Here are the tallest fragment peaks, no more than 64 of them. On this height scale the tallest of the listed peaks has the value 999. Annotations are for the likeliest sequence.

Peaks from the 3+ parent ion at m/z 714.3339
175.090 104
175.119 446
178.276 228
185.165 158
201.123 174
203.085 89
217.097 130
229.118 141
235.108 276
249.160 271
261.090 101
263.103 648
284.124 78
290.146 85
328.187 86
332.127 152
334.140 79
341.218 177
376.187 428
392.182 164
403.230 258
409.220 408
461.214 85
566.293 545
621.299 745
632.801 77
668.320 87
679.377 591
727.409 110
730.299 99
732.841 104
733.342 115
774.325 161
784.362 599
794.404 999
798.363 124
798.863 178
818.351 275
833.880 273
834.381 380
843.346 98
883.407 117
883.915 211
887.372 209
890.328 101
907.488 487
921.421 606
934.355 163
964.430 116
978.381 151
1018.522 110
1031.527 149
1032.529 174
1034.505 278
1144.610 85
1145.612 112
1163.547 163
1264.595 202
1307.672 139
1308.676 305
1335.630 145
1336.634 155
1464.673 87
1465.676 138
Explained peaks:
y1 175.119
y3 409.220
y5 621.299
y6 784.362
y7 921.421
y7²⁺ 461.214
y8 1034.505
y9 1163.547
y10 1264.595
y10²⁺ 632.801
y11 1335.630
y11²⁺ 668.320
y12 1464.673
y12²⁺ 732.841
y13²⁺ 798.363
y14²⁺ 833.880
y15²⁺ 883.407
b2 263.103
b3 376.187
a2 235.108
internal AM-CO 175.090
internal DL-CO 201.123
internal AM 203.085
internal DL 229.118
internal ME 261.090
internal DLV 328.187
internal AME 332.127
y12²⁺ 13C 733.342
y13²⁺ 13C 798.863
y14²⁺ 13C 834.381
y15²⁺ 13C 883.915
y11 13C 1336.634
y12 13C 1465.676
Match: FDLVAMEATELHYPDYAR 90%
Modified residues: none | Chemical formula: C97H141N23O30S | Calculated mass: 2139.9935 Da | Error: -6.4 ppm | Bond coverage: 14 of 17 | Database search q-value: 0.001 | Protein: DNA replication licensing factor MCM2 (MCM2, P29469) | Residues: 271-288 | Measured neutral mass: 2139.980 Da

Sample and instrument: The sample was sourced from Saccharomyces cerevisiae. Recorded for this sample: run type: fraction series; material: purified MCM2-7 double hexamer-Sld3/Sld7 protein complex; treatment: BS3 crosslinking; dose: 5 mM BS3; extract: tryptic peptides, size exclusion enriched crosslinked peptides; fraction: SEC fraction 9. For digestion, trypsin was used. Mass spectrometer used: Orbitrap Fusion Lumos.